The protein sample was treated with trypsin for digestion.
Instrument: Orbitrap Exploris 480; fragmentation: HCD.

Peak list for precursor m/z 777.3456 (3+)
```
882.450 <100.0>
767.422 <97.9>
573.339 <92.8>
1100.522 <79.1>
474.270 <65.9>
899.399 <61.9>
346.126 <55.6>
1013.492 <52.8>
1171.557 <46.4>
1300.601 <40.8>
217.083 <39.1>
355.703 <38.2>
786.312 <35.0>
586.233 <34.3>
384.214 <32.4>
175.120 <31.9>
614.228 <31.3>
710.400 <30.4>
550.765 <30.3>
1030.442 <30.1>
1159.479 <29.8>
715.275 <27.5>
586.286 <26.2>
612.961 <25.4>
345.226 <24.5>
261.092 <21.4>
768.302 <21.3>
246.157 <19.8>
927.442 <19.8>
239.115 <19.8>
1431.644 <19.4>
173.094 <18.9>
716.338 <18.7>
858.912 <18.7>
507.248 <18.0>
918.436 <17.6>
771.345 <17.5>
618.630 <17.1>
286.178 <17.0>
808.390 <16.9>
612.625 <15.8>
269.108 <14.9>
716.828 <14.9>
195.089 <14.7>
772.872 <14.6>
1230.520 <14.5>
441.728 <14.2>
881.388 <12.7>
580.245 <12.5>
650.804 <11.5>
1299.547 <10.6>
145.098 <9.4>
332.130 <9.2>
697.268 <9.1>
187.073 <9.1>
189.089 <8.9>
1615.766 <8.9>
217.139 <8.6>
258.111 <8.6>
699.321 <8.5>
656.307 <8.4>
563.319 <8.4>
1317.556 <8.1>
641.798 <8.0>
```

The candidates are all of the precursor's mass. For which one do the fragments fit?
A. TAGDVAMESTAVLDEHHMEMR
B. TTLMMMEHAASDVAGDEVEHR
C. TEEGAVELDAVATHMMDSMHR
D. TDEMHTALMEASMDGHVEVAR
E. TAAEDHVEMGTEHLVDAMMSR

Answer: D, TDEMHTALMEASMDGHVEVAR.

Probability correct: 0.99
Fragment assignments: int TA-CO (145.098), int TA (173.094), y1 (175.120), a2 (189.089), int GH (195.089), b2 (217.083), int HT (239.115), y2 (246.157), int EM (261.092), int MH (269.108), int TAL (286.178), int MEA (332.130), y3 (345.226), b3 (346.126), y6 2+ (355.703), y7 2+ (384.214), y8 2+ (441.728), y4 (474.270), y9 2+ (507.248), y10 2+ (550.765), y5 (573.339), b10 2+ (580.245), a5 (586.233), y11 2+ (586.286), b5 (614.228), y12-H2O 2+ (641.798), y12 2+ (650.804), b6-H2O (697.268), y6 (710.400), b6 (715.275), y7 (767.422), b7-H2O (768.302), precursor-H2O 3+ (771.345), y14 2+ (772.872), b7 (786.312), y15 2+ (808.390), y16 2+ (858.912), b8-H2O (881.388), y8 (882.450), b8 (899.399), y17-H2O 2+ (918.436), y17 2+ (927.442), y9 (1013.492), b9 (1030.442), y10 (1100.522), b10 (1159.479), y11 (1171.557), b11 (1230.520), b12-H2O (1299.547), y12 (1300.601), b12 (1317.556), y13 (1431.644), y15 (1615.766)